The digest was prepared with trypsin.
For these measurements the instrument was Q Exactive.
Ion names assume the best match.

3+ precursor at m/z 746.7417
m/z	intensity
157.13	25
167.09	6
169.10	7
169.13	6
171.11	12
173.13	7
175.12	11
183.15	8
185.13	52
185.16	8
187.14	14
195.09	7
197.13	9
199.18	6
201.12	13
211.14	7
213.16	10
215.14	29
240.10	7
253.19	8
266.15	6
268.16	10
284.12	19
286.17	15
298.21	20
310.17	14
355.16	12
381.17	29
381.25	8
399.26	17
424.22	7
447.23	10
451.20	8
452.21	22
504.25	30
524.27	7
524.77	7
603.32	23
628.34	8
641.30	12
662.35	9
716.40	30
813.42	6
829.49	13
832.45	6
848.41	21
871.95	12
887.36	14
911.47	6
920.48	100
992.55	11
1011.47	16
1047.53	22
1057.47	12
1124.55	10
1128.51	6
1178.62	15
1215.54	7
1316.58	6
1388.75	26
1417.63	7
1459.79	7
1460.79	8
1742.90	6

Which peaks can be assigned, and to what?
{"y2 +YK": 310.17, "y3 +H": 447.23, "y4 +G": 504.25, "y5 +V": 603.32, "y6 +L": 716.40, "y7 +I": 829.49, "y8 +Y": 992.55, "y10 +GE": 1178.62, "y12 +PI": 1388.75, "y13 +A": 1459.79, "y16 +PAD": 1742.90, "y16++": 871.95, "y17++ +P": 920.48, "b2 +LA": 185.13, "b3 +L": 298.21, "b4 +T": 399.26, "y17-H2O++": 911.47, "b4-H2O": 381.25, "b9-H2O": 832.45, "a2": 157.13, "internal GH-CO": 167.09, "internal PA": 169.10, "internal IG": 171.11, "internal PI-CO": 183.15, "internal LV-CO": 185.16, "internal LT-CO": 187.14, "internal GH": 195.09, "internal LT-H2O": 197.13, "internal PI": 211.14, "internal LV": 213.16, "internal LT": 215.14, "internal PPA": 266.15, "internal PIG": 268.16, "internal PAD": 284.12, "internal ALT": 286.17, "internal PADA": 355.16, "internal PPAD": 381.17, "internal PPADA": 452.21, "y13 isotope": 1460.79}

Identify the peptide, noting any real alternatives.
{"LALTPPADAPIGEYILVGHYK": "firm, 99%"}
Likely also present: QFGYIVLTTSAGIMDHEEAR [z=3] - y1 175.12, y5 641.30, y7 887.36, y9 1057.47, y10 1128.51, y11 1215.54, y12 1316.58, y13 1417.63